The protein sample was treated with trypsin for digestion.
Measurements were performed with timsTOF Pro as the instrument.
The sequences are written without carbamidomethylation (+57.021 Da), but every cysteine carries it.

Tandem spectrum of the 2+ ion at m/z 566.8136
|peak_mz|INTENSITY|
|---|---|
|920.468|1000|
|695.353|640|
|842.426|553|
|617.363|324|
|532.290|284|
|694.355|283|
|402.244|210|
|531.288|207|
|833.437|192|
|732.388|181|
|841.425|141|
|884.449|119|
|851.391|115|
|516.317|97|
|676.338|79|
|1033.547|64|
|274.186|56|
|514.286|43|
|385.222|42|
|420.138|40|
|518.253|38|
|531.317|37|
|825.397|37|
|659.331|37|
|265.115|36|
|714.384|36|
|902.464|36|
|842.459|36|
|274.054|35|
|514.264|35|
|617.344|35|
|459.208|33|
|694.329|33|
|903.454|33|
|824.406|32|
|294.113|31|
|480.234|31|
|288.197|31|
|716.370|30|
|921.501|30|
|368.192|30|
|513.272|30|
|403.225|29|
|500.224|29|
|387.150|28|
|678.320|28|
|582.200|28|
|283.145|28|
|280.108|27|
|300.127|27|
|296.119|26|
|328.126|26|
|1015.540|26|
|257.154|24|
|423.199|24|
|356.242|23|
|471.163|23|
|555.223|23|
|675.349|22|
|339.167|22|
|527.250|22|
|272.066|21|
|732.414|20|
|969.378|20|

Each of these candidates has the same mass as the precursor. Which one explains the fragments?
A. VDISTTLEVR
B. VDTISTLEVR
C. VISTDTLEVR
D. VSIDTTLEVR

Answer: C

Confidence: 0.99
Explained peaks: 274.19 = y2, 385.22 = y3-H2O, 403.23 = y3, 459.21 = internal-DTLE, 516.32 = y4, 617.36 = y5, 714.38 = y6-H2O, 732.39 = y6, 833.44 = y7, 841.43 = b8-H2O, 902.46 = y8-H2O, 903.45 = y8-NH3, 920.47 = y8, 1015.54 = y9-H2O, 1033.55 = y9